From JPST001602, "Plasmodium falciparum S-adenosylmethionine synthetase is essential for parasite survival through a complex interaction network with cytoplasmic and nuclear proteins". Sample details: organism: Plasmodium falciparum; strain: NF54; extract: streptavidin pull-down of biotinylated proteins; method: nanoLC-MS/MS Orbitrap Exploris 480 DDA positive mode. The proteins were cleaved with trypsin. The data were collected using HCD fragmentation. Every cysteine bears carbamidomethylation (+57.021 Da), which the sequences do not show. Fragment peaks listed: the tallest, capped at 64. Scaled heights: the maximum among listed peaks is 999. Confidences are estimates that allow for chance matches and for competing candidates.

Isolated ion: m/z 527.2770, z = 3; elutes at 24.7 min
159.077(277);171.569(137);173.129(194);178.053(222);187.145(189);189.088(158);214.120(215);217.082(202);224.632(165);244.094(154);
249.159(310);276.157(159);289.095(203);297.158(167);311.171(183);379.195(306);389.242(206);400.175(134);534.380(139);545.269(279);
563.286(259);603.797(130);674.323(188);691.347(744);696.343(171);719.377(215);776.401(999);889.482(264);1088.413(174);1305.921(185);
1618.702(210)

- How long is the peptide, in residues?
  14 amino acid residues.

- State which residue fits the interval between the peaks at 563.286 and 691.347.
  The gap comes to 128.061. The residue that fits is glutamine (Q), residue mass 128.059.

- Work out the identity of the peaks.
  y(7) at 776.401; b(6) at 691.347; b(3) at 379.195; b(5)-H2O at 545.269; y(8) at 889.482; b(5) at 563.286; y(6) at 719.377; y(3) at 389.242; int(GAC) at 289.095; b(6)-NH3 at 674.323; y(2) at 276.157

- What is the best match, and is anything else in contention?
  KYSPSQIGACVLEK, 99%

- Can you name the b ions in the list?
  b3, b5 and b6.